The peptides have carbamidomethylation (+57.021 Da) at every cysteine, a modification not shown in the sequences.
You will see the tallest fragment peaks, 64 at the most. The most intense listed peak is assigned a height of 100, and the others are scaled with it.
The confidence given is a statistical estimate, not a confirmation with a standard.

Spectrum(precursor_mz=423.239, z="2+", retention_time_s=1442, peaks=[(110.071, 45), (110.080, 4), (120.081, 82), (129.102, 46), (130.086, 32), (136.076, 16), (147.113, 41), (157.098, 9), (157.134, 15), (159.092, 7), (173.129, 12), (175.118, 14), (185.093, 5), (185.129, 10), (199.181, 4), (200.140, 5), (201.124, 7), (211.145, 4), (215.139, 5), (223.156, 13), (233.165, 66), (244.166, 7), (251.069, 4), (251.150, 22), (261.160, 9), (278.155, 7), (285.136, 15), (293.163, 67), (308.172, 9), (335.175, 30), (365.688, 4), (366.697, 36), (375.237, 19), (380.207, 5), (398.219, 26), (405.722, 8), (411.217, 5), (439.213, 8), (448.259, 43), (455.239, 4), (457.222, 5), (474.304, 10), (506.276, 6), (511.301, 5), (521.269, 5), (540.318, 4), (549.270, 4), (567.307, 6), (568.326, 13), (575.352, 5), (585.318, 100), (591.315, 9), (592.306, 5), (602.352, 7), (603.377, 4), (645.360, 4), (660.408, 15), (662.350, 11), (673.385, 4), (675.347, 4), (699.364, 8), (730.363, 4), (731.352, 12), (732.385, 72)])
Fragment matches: y1 147.11, y2 278.16, y3 335.18, y4 448.26, y5 585.32, y5^2 293.16, y6 732.39, y6^2 366.70, b2 261.16, b3 398.22, b4 511.30, b5 568.33, b6 699.36, y1-H2O 129.10, y1-NH3 130.09, b3-H2O 380.21, a2 233.17, internal HL-CO 223.16, internal HL 251.15, internal FH 285.14, internal HLG 308.17, internal HLGM 439.21, internal FHLG 455.24, imm(H) 110.07, imm(F) 120.08
Likeliest peptide: LFHLGMK [almost certain]
Calculated monoisotopic mass: 844.4629 Da; Bonds covered: 6 of 6; Precursor neutral mass: 844.463 Da

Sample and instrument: Organism(s): Scophthalmus maximus. The sample: material: liver lipid droplets; time: 48 hours post-injection; treatment: PBS injection (control). enzyme=trypsin. Spectra from Q Exactive HF, fragmentation method HCD.